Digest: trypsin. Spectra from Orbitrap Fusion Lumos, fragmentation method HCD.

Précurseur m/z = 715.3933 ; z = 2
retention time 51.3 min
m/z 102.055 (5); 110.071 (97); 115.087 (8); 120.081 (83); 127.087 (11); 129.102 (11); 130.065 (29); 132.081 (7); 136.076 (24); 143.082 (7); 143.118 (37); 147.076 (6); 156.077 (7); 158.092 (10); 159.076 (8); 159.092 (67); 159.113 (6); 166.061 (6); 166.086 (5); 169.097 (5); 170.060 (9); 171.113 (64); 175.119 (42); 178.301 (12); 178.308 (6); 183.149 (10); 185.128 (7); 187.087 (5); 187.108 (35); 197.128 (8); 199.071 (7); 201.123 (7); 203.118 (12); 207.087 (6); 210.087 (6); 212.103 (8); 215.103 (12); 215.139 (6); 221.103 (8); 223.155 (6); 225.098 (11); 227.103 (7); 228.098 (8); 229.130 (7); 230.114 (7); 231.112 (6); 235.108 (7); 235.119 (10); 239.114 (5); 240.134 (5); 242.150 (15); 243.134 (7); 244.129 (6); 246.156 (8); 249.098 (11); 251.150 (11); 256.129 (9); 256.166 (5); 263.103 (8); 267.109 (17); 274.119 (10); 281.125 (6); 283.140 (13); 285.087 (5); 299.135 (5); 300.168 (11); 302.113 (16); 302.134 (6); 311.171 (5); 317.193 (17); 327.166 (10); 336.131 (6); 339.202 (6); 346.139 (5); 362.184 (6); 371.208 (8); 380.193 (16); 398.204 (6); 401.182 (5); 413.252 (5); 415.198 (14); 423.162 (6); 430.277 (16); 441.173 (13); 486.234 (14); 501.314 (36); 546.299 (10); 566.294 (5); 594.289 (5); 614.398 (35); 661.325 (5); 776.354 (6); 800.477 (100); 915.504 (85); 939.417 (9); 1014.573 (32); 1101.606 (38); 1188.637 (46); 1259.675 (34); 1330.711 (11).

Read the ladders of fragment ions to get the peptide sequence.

For precursor m/z 715.3933 and charge 2+: neutral mass 1428.772 Da.

y ladder as read from the C-terminus, with water plus a proton (19.018) as the base:
y1 175.119: +156.101 = R
y2 246.156: +71.037 = A
y3 317.193: +71.037 = A
y4 430.277: +113.084 = L/I
y5 501.314: +71.037 = A
y6 614.398: +113.084 = L/I
y7 800.477: +186.079 = W
y8 915.504: +115.027 = D
y9 1014.573: +99.069 = V
y10 1101.606: +87.033 = S
y11 1188.637: +87.031 = S
y12 1259.675: +71.038 = A
y13 1330.711: +71.036 = A
Step from the final y ion to the whole peptide (MH+): 99.07 = V

Reading from the N-terminal end, the b series starts at a proton (1.007):
b2 171.113: +170.106 = a gap (could be A + V, or G + L/I, in either order)
b3 242.150: +71.037 = A

The match is VAASSVDWLAIAAR (calculated mass 1428.773 Da). Caveat: nothing in these steps tells L from I.

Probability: 0.99
Peak annotations: {"y7": 800.48, "y8": 915.50, "imm W": 159.09, "b2": 171.11, "y11": 1188.64, "y1": 175.12, "y10": 1101.61, "a2": 143.12, "y5": 501.31, "y6": 614.40, "internal SV": 187.11, "y12": 1259.68, "y9": 1014.57, "y3": 317.19, "internal DW": 302.11, "y4": 430.28, "b3": 242.15, "internal DWLA": 486.23, "internal DWL": 415.20, "internal VD": 215.10, "y3-17": 300.17, "y13": 1330.71, "y1-17": 158.09, "internal DW-28": 274.12, "y2": 246.16, "internal WLA": 371.21, "internal AAS-18": 212.10, "internal AS": 159.08, "internal AA-28": 115.09, "internal AA": 143.08, "internal AAS": 230.11, "y2-17": 229.13, "internal LA": 185.13, "b5-18": 398.20, "internal SVD": 302.13, "internal SV-28": 159.11, "internal SV-18": 169.10, "b4-18": 311.17, "internal AIA": 256.17, "internal VDW": 401.18, "y4-17": 413.25}